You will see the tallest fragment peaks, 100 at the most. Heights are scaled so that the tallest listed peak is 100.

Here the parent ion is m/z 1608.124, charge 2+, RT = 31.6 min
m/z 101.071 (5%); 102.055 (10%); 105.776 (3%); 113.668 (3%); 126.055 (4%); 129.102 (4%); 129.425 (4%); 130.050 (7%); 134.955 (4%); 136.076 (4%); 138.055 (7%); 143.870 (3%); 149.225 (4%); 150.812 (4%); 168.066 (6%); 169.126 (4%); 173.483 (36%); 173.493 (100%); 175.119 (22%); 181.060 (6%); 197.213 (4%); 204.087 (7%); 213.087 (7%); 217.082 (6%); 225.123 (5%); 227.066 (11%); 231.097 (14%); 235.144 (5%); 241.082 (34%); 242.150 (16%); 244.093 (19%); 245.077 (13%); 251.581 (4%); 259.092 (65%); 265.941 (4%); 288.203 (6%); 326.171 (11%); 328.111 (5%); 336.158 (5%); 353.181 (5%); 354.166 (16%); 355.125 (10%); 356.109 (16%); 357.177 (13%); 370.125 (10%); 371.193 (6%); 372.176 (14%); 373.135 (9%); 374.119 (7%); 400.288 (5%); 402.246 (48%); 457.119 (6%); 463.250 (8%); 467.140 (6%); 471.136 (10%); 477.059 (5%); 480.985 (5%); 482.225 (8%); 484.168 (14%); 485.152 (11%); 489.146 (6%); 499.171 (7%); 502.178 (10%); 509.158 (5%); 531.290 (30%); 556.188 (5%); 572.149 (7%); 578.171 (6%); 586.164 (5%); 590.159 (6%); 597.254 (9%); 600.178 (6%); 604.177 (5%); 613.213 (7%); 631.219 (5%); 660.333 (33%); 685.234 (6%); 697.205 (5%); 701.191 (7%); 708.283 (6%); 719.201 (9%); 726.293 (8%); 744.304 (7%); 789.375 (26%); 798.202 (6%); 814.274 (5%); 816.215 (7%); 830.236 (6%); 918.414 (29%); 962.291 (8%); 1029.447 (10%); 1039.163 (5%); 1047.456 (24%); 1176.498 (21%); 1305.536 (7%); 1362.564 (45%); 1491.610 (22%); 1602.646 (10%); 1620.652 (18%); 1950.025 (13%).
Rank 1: EIQDEEDDDDYVEEGEEEEEEEEGGLR
ID confidence: 95%
Modified residues: none
Calculated monoisotopic mass: 3214.2229 Da
Explained intensity: 40%
Backbone bonds with an ion: 14 of 26
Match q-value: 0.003
Order not fixed by the main ion series: E1-Q3, D4-E6, D7-E13, G15-E16
Peak annotations: 402.246 (y4), 660.333 (y6), 531.290 (y5), 918.414 (y8), 789.375 (y7), 1047.456 (y9), 1491.610 (y13), 175.119 (y1), 1176.498 (y10), 244.093 (internal EGG), 1620.652 (y14), 356.109 (internal DEE-H2O), 354.166 (b3-NH3), 357.177 (internal IQD), 1602.646 (y14-H2O), 502.178 (internal QDEE), 355.125 (internal QDE-H2O), 102.055 (a1), 1029.447 (y9-H2O), 597.254 (b5-H2O), 373.135 (internal QDE), 726.293 (b6-H2O), 744.304 (b6), 1305.536 (y11), 374.119 (internal DEE), 288.203 (y2), 489.146 (internal DEED), 371.193 (b3), 225.123 (b2-H2O), 353.181 (b3-H2O), 101.071 (Imm-Q), 136.076 (Imm-Y)

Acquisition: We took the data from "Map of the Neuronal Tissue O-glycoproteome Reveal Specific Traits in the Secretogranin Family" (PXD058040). The biological source of the sample is Homo sapiens. Sample conditions: strain: SH-SY5Y; material: conditioned culture medium (secretome); genotype: wild type; medium: serum-free RPMI. Proteolysis was carried out with trypsin. Setup: Orbitrap Fusion, HCD.